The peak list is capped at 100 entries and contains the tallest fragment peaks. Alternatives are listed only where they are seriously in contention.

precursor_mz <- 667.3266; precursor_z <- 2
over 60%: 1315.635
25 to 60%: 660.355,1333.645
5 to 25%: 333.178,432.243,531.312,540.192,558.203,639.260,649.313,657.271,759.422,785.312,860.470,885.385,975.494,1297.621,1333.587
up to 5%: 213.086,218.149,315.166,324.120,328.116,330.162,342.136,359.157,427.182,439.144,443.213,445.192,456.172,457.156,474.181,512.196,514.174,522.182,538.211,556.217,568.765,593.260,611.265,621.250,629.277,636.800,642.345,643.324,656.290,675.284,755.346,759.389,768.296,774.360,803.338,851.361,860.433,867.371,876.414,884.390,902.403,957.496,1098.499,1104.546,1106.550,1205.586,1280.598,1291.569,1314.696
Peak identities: 218.149 = y_2 +AK | 333.178 = y_3 +D | 432.243 = y_4 +V | 531.312 = y_5 +V | 660.355 = y_6 +E | 759.422 = y_7 +V | 860.470 = y_8 +T | 975.494 = y_9 +D | 1104.546 = y_10 +E | 1205.586 = y_11 +T | 359.157 = b_3 +QTE | 474.181 = b_4 +D | 803.338 = b_7 +TVE | 902.403 = b_8 +V | 315.166 = y_3-H2O | 642.345 = y_6-H2O | 643.324 = y_6-NH3 | 213.086 = b_2-NH3 | 456.172 = b_4-H2O | 457.156 = b_4-NH3 | 558.203 = b_5-NH3 | 656.290 = b_6-H2O | 657.271 = b_6-NH3 | 884.390 = b_8-H2O | 885.385 = b_8-NH3 | 1098.499 = b_10-H2O | 1333.645 = precursor | 443.213 = internal-EVVD | 445.192 = internal-EDTV
Match: QTEDTVEVVDAK [0.99]
Calculated monoisotopic mass: 1332.6409 Da | Precursor mass error: -1.7 ppm | Share of listed intensity explained: 48% | Bonds covered: 10 of 11 | Protein: Outer membrane autotransporter barrel domain protein (Amuc_0687, B2UPY9) | Position in protein: 747-758 | Taxon: Akkermansia muciniphila | Order not fixed by the main ion series: A11-K12

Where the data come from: The sample under study is from Akkermansia muciniphila ATCC BAA-835. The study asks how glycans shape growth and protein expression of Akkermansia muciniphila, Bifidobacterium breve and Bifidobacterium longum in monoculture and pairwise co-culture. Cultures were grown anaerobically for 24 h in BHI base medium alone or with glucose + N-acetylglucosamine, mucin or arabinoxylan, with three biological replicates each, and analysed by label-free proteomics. Sample conditions: strain: ATCC BAA-835; treatment: monoculture; medium: BHI base medium; material: cell pellet; time: 24 h. The sample was digested using trypsin. For these measurements the instrument was timsTOF Pro.